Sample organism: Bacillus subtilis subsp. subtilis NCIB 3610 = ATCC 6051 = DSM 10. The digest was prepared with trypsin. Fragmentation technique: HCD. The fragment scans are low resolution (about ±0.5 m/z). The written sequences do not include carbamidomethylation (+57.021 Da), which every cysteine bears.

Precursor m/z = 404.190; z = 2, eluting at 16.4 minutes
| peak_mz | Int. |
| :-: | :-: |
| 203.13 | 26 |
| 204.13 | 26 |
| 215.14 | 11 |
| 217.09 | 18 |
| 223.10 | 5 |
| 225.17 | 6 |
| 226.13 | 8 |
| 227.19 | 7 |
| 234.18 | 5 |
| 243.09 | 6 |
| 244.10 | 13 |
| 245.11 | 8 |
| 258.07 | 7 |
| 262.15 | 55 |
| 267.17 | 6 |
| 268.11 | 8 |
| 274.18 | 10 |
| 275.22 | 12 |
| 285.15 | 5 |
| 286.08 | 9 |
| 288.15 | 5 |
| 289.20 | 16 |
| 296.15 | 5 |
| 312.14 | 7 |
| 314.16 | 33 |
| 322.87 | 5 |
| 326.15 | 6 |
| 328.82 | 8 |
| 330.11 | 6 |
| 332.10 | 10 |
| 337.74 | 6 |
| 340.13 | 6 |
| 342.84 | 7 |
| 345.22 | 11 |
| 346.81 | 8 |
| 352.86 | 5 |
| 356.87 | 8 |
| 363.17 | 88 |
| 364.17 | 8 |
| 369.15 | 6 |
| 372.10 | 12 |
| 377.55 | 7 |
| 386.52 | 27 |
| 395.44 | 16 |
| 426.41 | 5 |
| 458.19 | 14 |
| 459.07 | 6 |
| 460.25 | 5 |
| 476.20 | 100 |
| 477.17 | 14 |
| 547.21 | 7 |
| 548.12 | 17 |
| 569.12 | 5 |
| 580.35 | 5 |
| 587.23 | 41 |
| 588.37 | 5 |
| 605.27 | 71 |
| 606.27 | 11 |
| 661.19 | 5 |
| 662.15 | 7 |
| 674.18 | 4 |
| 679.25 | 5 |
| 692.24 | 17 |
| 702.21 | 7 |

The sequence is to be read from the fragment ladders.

Charge 2+ and m/z 404.190 put the neutral mass of the precursor at 806.365 Da.

y ladder from the C-terminus, baseline water + proton = 19.018:
y2 262.15: +243.13 = a mass that would fit D + K/Q, or E + N, or G + W, or R + S
y3 363.17: +101.02 = T
y4 476.20: +113.03 = L/I
y5 605.27: +129.07 = E
y6 692.24: +86.97 = S
Last y -> MH+ (whole peptide): 115.13 = D

The b ladder begins at 1.007 (a proton) and is read from the N-terminus:
b2 203.13: +202.12 = a mass that would fit A + M, or D + S, or T + T
b3 332.10: +128.97 = E
b ion 661.19: +329.09 = residues not identified by this step
Delta (MH+ - H2O - last b): 128.17 = K/Q

Across the two ladders, b 661.19 to the complement of y 262.15: 114.96 = D

DSELTDK is the matched peptide, and its calculated mass is 806.366 Da. The mass differences alone cannot distinguish L from I or K from Q.

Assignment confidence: 0.99
Annotated peaks:
y_4 476.20
y_3 363.17
y_5 605.27
y_2 262.15
b_3-H2O 314.16
b_2 203.13
y_6 692.24
precursor-H2O++ 395.44
y_4-H2O 458.19
y_4 13C 477.17
y_2-H2O 244.10
y_5 13C 606.27
b_3 332.10
y_3 13C 364.17
y_4-H2O 13C 459.07
b_6 661.19